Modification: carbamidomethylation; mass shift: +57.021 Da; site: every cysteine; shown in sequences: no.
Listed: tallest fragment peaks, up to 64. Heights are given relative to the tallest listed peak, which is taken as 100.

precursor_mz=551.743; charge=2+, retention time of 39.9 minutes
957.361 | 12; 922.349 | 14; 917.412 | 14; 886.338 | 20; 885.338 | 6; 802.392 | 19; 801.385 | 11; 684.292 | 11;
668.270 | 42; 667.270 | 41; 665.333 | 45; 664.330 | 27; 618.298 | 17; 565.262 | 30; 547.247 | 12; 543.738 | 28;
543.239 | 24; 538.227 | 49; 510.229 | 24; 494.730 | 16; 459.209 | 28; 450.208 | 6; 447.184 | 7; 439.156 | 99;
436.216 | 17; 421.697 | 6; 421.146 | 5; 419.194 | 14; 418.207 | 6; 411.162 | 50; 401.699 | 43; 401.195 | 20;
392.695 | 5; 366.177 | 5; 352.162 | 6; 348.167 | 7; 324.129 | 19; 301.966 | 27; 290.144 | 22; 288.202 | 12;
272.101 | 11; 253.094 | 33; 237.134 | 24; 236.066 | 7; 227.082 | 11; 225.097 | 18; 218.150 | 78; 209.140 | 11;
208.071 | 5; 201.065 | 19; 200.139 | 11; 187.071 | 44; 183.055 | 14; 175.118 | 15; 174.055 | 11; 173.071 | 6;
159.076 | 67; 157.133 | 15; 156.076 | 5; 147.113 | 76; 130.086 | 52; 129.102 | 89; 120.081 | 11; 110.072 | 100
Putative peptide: DADHVEW(diox)AK
Estimated probability: 0.90
Lower-ranked matches: none found
Modified residues: dioxidation on W7
Calculated mass: 1101.4727 Da
Bond coverage: 7 of 8
Interpreted peaks: 110.072 is imm(H); 439.156 is b4; 129.102 is y1-H2O; 218.150 is y2; 147.113 is y1; 159.076 is a2; 130.086 is y1-NH3; 411.162 is a4; 538.227 is b5; 187.071 is b2; 667.270 is b6; 253.094 is internal DH; 565.262 is y4; 664.330 is y5; 237.134 is internal HV; 510.229 is a5; 401.195 is y6++; 324.129 is internal ADH; 225.097 is internal DH-CO; 436.216 is y3; 419.194 is y3-NH3; 547.247 is y4-H2O; 200.139 is y2-H2O; 209.140 is internal HV-CO; 801.385 is y6; 348.167 is internal HVE-H2O; 352.162 is internal DHV; 885.338 is b7; 418.207 is y3-H2O; 366.177 is internal HVE; 421.146 is b4-H2O

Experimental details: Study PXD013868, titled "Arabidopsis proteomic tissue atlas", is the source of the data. Sampled organism(s): Arabidopsis thaliana. The proteins underwent trypsin digestion. Precursors were fragmented using HCD; instrument: Q Exactive HF.